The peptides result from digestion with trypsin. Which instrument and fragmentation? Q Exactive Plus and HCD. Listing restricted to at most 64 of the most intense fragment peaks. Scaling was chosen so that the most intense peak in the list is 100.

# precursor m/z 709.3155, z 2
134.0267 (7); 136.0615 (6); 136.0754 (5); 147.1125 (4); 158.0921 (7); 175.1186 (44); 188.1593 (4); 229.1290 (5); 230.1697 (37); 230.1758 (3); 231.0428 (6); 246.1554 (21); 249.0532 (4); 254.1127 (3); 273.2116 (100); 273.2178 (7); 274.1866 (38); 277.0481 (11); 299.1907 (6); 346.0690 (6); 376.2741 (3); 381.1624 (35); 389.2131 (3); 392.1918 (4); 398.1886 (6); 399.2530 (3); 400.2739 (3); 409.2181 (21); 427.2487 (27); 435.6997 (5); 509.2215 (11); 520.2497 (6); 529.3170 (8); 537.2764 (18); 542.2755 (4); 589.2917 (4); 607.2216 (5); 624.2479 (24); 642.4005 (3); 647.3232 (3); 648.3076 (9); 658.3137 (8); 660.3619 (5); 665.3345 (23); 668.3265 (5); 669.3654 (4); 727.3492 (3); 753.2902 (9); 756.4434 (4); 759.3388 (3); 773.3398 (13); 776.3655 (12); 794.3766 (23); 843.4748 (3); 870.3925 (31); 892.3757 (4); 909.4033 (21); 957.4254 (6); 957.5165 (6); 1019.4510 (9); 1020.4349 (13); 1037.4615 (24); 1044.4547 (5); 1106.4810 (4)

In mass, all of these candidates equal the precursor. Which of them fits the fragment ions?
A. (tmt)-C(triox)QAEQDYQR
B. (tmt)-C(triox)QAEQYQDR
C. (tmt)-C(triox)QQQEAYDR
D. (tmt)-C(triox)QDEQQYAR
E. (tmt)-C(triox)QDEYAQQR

The answer is (tmt)-C(triox)QDEQQYAR, option D. b and y ions matched: 5 for A, 5 for B, 5 for C, 12 for D and 9 for E.

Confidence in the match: 90%
Annotation: y(1) 175.1186, tag ion 230.1697, b(1) 381.1624, b(3) 624.2479, y(8) 1037.4615, y(6) 794.3766, y(5) 665.3345, y(2) 246.1554, y(7) 909.4033, y(3) 409.2181, y(4) 537.2764, y(8)-NH3 1020.4349, y(6)-H2O 776.3655, b(2) 509.2215, b(4) 753.2902, y(8)-H2O 1019.4510, y(5)-NH3 648.3076, y(1)-NH3 158.0921, y(4)-NH3 520.2497, imm Y 136.0754, b(3)-NH3 607.2216, y(2)-NH3 229.1290, y(7)-NH3 892.3757, y(3)-NH3 392.1918